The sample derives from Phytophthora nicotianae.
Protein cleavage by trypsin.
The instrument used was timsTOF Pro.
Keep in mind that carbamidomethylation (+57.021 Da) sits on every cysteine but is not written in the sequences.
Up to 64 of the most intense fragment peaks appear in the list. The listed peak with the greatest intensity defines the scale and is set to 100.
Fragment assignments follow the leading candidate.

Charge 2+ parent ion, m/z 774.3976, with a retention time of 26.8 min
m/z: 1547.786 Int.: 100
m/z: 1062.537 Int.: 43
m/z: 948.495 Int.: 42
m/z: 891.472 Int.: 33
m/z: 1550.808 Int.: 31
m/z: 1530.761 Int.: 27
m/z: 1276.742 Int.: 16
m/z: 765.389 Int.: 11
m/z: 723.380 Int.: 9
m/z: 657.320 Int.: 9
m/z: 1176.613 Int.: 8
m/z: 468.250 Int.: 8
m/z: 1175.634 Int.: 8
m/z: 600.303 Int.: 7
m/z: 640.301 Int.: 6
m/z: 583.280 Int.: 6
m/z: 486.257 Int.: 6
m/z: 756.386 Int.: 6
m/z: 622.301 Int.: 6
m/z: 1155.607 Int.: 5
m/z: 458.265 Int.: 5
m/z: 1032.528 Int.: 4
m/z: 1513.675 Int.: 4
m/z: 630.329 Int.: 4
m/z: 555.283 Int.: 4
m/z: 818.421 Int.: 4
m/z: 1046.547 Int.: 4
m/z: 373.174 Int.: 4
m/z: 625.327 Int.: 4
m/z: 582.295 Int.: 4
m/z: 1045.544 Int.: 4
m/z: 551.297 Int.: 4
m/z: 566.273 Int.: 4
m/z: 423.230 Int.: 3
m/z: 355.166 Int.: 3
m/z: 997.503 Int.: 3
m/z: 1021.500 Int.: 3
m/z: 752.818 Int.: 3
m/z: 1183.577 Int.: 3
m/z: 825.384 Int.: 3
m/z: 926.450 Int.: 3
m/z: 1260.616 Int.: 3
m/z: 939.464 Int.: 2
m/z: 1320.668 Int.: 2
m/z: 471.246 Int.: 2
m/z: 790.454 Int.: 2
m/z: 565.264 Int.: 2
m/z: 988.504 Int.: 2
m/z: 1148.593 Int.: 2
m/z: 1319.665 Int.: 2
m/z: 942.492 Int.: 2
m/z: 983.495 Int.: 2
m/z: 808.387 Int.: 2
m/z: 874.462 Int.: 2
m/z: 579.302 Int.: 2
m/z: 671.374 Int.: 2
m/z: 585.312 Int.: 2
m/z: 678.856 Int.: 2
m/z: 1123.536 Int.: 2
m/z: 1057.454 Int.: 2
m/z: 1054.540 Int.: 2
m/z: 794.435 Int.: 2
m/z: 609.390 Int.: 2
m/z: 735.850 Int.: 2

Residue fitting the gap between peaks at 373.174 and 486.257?
Observed 113.083, residue mass 113.084, matched to leucine or isoleucine (L/I).

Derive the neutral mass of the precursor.
That works out to 1546.781 Da: (m/z − 1.00728) × 2.

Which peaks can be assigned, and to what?
y4 (551.297); y6 (723.380); y8 (891.472); y9 (948.495); y10 (1062.537); y11 (1175.634); b4 (373.174); b5 (486.257); b6 (600.303); b7 (657.320); b10 (926.450); b11 (997.503); y11-H2O++ (579.302); y12-NH3++ (630.329); b4-H2O (355.166); b5-H2O (468.250); b6-H2O (582.295); b6-NH3 (583.280); b7-NH3 (640.301); b9-NH3 (808.387); a5 (458.265); precursor-H2O++ (765.389); precursor (1547.786)

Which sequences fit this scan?
N[Deamidated]GVTLNGPATANYVR
Confidence: 0.90